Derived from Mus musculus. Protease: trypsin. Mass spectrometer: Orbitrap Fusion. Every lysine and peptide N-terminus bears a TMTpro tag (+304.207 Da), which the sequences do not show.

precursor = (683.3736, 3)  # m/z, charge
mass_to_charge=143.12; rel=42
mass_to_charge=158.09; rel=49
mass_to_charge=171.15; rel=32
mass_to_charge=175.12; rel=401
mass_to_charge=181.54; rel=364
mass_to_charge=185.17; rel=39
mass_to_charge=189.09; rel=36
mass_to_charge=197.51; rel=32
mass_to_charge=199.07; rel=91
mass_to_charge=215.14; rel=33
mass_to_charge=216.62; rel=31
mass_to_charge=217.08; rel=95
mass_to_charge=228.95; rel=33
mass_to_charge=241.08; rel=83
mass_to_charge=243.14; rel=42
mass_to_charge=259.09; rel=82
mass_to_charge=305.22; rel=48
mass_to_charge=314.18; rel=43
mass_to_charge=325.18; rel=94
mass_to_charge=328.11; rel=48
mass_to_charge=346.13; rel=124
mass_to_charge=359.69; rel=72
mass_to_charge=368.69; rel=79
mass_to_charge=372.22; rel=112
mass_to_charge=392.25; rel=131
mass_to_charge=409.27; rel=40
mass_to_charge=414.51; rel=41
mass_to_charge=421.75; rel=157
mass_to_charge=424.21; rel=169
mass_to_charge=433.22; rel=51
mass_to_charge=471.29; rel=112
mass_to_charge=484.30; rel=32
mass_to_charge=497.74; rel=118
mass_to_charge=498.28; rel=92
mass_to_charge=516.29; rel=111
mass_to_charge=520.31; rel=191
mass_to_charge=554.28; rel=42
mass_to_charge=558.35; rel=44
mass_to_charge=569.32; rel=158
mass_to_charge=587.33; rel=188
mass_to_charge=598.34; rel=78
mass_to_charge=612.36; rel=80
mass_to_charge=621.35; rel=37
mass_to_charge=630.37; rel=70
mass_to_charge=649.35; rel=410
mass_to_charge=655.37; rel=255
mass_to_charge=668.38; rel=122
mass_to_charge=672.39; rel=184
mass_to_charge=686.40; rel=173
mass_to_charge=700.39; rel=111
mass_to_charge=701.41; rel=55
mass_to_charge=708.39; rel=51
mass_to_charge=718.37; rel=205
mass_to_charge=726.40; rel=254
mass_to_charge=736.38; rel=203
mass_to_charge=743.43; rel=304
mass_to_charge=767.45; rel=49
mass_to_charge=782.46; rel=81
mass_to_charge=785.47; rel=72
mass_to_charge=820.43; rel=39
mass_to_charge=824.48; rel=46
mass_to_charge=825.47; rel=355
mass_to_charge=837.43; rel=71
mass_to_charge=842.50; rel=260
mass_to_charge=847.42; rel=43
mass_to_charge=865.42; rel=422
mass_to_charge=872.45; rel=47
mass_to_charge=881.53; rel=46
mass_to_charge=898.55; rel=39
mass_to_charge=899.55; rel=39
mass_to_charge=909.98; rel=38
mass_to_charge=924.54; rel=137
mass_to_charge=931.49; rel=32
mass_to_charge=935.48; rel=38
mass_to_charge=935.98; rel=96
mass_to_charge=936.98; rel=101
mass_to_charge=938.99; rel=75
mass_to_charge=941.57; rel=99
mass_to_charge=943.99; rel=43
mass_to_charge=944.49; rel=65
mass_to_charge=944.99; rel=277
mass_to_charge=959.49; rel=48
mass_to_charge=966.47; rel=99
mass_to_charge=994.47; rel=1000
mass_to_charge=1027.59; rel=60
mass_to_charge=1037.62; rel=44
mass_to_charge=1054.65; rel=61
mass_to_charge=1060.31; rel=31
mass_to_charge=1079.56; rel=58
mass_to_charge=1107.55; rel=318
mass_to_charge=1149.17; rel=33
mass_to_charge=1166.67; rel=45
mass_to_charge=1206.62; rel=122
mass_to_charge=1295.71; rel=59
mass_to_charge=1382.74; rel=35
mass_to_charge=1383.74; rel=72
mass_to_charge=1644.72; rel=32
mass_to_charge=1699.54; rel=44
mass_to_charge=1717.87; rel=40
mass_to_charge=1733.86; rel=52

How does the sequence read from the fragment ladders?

Precursor neutral mass is 2047.099 Da (m/z 683.3736, charge state 3+).

y series | from C-terminus | start H2O + H+ (19.018):
y1 175.12: +156.10 = R
y ion 558.35: +383.23 = a gap of unknown composition
y ion 672.39: +114.04 = a gap consistent with N, or G + G
y ion 743.43: +71.04 = A
y ion 842.50: +99.07 = V
y ion 941.57: +99.07 = V
y ion 1054.65: +113.08 = L/I
The gap from the last y ion to the whole peptide (MH+) is 993.46, which corresponds to a gap of unknown composition

b ladder, starting at 1.007 for a proton, read from the N-terminus:
b1 392.25: +391.24 = S with the terminal +304.21
b2 520.31: +128.06 = Q
b3 649.35: +129.04 = E
b4 736.38: +87.03 = S
b5 865.42: +129.04 = E
b6 994.47: +129.05 = E
b7 1107.55: +113.08 = L/I
b8 1206.62: +99.07 = V

Partial sequence: SQESEELVVA<114.04><383.23>R. L is written for L/I.

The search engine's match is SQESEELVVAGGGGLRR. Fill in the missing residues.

- GG: calculated 114.043, observed 114.04
- GGLR: calculated 383.228, observed 383.23
Whole peptide: calculated 2047.098 Da, measured 2047.099.

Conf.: confident
Fragment assignments: 158.09 = y1-17 | 175.12 = y1 | 189.09 = ES-28 internal | 199.07 = ES-18 internal | 215.14 = EL-28 internal | 217.08 = ES internal | 241.08 = EE-18 internal | 243.14 = EL internal | 259.09 = EE internal | 305.22 = tag ion | 328.11 = ESE-18 internal | 346.13 = ESE internal | 372.22 = y8^2+ | 392.25 = b1 | 421.75 = y9^2+ | 471.29 = y10^2+ | 484.30 = y4-17 | 520.31 = b2 | 558.35 = y5 | 598.34 = y6-17 | 621.35 = a3 | 649.35 = b3 | 655.37 = y7-17 | 672.39 = y7 | 700.39 = y14^2+ | 708.39 = a4 | 718.37 = b4-18 | 726.40 = y8-17 | 736.38 = b4 | 743.43 = y8 | 820.43 = y16-17^2+ | 825.47 = y9-17 | 837.43 = a5 | 842.50 = y9 | 847.42 = b5-18 | 865.42 = b5 | 924.54 = y10-17 | 941.57 = y10 | 966.47 = a6 | 994.47 = b6 | 1037.62 = y11-17 | 1054.65 = y11 | 1079.56 = a7 | 1107.55 = b7 | 1166.67 = y12-17 | 1206.62 = b8 | 1295.71 = y13-17 | 1382.74 = y14-17